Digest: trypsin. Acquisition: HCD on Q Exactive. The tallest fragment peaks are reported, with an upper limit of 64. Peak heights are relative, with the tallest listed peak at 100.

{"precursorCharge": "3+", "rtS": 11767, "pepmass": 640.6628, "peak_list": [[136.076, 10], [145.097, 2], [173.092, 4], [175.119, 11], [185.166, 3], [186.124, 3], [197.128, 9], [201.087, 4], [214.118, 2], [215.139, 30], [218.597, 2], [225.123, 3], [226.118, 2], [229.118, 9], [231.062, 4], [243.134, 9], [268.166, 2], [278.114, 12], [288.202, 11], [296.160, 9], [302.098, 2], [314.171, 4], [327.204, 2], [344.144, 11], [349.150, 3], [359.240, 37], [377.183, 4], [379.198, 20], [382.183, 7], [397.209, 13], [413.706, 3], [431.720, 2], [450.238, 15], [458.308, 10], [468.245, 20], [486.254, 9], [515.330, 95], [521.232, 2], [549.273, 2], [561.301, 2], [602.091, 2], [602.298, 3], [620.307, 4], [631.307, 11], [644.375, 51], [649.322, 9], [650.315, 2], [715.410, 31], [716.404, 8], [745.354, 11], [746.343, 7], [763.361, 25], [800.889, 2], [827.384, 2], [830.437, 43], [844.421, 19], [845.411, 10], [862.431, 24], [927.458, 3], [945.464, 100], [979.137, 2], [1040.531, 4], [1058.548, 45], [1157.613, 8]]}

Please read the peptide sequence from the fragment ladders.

The precursor at m/z 640.6628 with charge 3+ has a neutral mass of 1918.967 Da.

y series, reading in from the C-terminus, initial value water plus a proton (19.018):
y1 175.119: +156.101 = R
y2 288.202: +113.083 = L/I
y3 359.240: +71.038 = A
y4 458.308: +99.068 = V
y5 515.330: +57.022 = G
y6 644.375: +129.045 = E
y7 715.410: +71.035 = A
y8 830.437: +115.027 = D
y9 945.464: +115.027 = D
y10 1058.548: +113.084 = L/I
y11 1157.613: +99.065 = V
Last y ion to MH+: 762.36 = a gap of unknown composition

Reading the b ions from the N-terminus, with a proton (1.007) as the start:
b2 243.134: +242.127 = a gap that fits E + L/I, or K + N (order open)
b3 314.171: +71.037 = A
b5 486.254: +172.083 = a gap that fits A + T (order open)
b6 649.322: +163.068 = Y
b7 763.361: +114.039 = N
b8 862.431: +99.070 = V

So far the sequence reads (242.127 Da)A(172.083 Da)YNVLDDAEGVALR, with masses in place of the unread parts. I and L are not distinguished.

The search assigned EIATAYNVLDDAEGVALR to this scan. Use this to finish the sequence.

EI accounts for the 242.127 gap (calc. 242.127).
TA accounts for the 172.083 gap (calc. 172.085).
The peptide's calculated mass is 1918.964 Da.

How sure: 99%
Assignments: {"Imm-Y": 136.076, "internal-AT-CO": 145.097, "internal-AT": 173.092, "y1": 175.119, "internal-NV-CO": 186.124, "internal-AE": 201.087, "internal-NV": 214.118, "a2": 215.139, "b2-H2O": 225.123, "internal-LD": 229.118, "internal-DD": 231.062, "b2": 243.134, "internal-YN": 278.114, "y2": 288.202, "b3-H2O": 296.160, "internal-DDA": 302.098, "b3": 314.171, "internal-NVL": 327.204, "internal-LDD": 344.144, "internal-AYN": 349.150, "y3": 359.240, "internal-YNV": 377.183, "b4-H2O": 397.209, "y4": 458.308, "b5-H2O": 468.245, "b5": 486.254, "y5": 515.330, "b6-H2O": 631.307, "y6": 644.375, "b6": 649.322, "y7": 715.410, "b7-H2O": 745.354, "b7-NH3": 746.343, "b7": 763.361, "y8": 830.437, "b8-H2O": 844.421, "b8-NH3": 845.411, "b8": 862.431, "y9-H2O": 927.458, "y9": 945.464, "y10-H2O": 1040.531, "y10": 1058.548, "y11": 1157.613}